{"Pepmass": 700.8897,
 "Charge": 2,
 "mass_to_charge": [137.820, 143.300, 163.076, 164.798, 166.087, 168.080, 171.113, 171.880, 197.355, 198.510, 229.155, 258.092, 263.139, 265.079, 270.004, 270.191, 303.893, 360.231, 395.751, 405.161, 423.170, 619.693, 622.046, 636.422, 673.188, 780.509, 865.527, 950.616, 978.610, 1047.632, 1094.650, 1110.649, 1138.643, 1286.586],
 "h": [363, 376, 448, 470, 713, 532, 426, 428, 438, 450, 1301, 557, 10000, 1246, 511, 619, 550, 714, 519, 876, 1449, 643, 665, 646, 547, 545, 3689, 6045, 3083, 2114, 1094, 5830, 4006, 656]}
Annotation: y1 (166.087); y2 (263.139); y3 (423.170); b2 (270.191); b6 (636.422); b9 (865.527); b10 (978.610); b11 (1138.643); y3-H2O (405.161); b7-H2O²⁺ (360.231); b8-H2O²⁺ (395.751); a10 (950.616); a11 (1110.649); internal-LG (171.113); internal-C[Carbamidomethyl]P (258.092)
Assignment: RIPLGVTAGIC[Carbamidomethyl]PF
Confidence: 0.99
Competing matches: n/a
Chemical formula: C64H105N17O16S | Precursor error: +0.2 ppm | Intensity explained: 75% | Backbone bonds with an ion: 6 of 12 | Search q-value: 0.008 | Precursor neutral mass: 1399.765 Da | Residues whose order the peaks leave open: R1-I2, P3-V6, T7-G9

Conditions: The biological material was derived from Caenorhabditis elegans. Conditions of this sample: strain: syp-4::ha(ie29); gfp::cosa-1(meIs8); genotype: HA-tagged SYP-4, GFP-tagged COSA-1; material: meiotic nuclei from germline; time: young adult (48 hours after L1); medium: peptone-enriched nematode growth medium with E. coli OP50; treatment: bait: anti-HA antibody (SYP-4::HA); extract: anti-HA immunoprecipitation, in-gel digestion. Proteins were subjected to digestion with chymotrypsin.